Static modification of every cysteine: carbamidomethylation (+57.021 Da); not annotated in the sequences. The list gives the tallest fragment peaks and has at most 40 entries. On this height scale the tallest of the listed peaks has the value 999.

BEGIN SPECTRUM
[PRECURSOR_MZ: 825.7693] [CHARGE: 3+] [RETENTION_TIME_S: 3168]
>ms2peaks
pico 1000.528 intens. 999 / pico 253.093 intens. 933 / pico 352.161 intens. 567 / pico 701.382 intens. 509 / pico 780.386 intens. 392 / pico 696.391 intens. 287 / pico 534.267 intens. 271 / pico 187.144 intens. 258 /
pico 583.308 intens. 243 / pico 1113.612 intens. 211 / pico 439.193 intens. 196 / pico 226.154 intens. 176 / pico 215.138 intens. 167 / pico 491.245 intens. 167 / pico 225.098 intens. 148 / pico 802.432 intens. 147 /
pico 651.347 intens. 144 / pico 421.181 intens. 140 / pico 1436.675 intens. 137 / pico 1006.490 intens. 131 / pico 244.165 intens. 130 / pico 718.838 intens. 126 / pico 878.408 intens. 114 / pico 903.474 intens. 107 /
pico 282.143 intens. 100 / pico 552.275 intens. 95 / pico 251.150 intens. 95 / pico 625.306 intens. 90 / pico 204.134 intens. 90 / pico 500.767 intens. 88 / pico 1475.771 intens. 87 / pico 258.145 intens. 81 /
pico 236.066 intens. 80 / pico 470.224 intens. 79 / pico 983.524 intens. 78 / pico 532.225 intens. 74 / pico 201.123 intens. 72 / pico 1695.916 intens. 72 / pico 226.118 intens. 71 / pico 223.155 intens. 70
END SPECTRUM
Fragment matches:
* 1000.528 = y9
* 253.093 = b2
* 352.161 = b3
* 701.382 = y6
* 780.386 = b7
* 696.391 = internal PKDEIL
* 534.267 = b5-H2O
* 583.308 = internal PKDEI
* 1113.612 = y10
* 439.193 = b4
* 226.154 = internal PK
* 491.245 = y4
* 225.098 = a2
* 802.432 = y7
* 651.347 = b6
* 421.181 = b4-H2O
* 903.474 = y8
* 552.275 = b5
* 625.306 = b11²⁺
* 500.767 = y9²⁺
* 1475.771 = b13
* 258.145 = y2-NH3
* 470.224 = internal EPKD
* 201.123 = internal SI
* 1695.916 = y15
Best hit: DHVSIVEPKDEILPTTPISEQK
Assignment confidence: 99%
Other candidates: none
PTMs: none; Calculated mass: 2474.2904 Da; Organism: Homo sapiens; Observed mass: 2474.286 Da; Order not shown by the fragments: D1-H2, P8-E11, P17-I18, S19-K22

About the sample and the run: The material is from Homo sapiens. Experimental condition: clinical group: rheumatoid arthritis; material: CD4+ T cells; method: LC-MS/MS Q Exactive. Peptide fragmentation: HCD.